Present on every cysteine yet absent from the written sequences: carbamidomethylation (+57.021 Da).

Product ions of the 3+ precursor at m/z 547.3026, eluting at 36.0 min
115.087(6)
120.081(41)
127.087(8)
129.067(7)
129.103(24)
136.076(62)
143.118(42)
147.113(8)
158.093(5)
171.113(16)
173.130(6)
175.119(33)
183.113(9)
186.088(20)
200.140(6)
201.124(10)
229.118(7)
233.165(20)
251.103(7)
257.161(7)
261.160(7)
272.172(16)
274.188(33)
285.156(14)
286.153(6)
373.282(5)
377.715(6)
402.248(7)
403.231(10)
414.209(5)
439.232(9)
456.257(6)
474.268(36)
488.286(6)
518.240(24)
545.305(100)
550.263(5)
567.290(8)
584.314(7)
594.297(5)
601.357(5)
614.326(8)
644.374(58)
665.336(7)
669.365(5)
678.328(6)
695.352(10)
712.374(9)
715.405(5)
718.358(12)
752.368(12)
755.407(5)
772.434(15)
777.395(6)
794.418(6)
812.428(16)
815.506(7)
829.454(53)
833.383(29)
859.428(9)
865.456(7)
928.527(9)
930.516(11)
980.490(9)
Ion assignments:
143.12: a2+
158.09: y1-NH3+
171.11: b2+
175.12: y1+
186.09: internal GQ
201.12: internal EV-CO
229.12: internal EV
257.16: a3+
274.19: y2+
285.16: b3+
286.15: internal NK[+43.0058]
377.72: y7-H2O++
403.23: y3+
414.21: internal NK[+43.0058]Q
439.23: b4-NH3+
456.26: b4+
474.27: y4+
545.31: y5+
567.29: b5-NH3+
584.31: b5+
644.37: y6+
669.37: y12-H2O++
695.35: b6-NH3+
712.37: b6+
755.41: y7-NH3+
772.43: y7+
794.42: b7-NH3+
812.43: y8-NH3+
829.45: y8+
928.53: y9+
Possible peptides:
#1 GINK[+43.0058]QQVGQVAAEVR [90%]
Molecular formula: C68H118N24O23
Monoisotopic mass: 1638.8802 Da
Intensity explained: 58%
Cleavages seen: 13 of 14
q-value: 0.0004
Order not fixed by the main ion series: G1-I2

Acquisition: Sample origin: Burkholderia sp. H5.7(2011). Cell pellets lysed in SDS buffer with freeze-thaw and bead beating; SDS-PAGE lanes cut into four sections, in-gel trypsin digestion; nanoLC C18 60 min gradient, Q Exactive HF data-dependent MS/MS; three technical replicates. Experimental condition: strain: SRS-46; genome: SAMN08567954; material: cells; treatment: uranyl nitrate; dose: 1000 µM uranium; time: 1 day; medium: 4 M medium with 0.04% yeast extract. Digested with trypsin.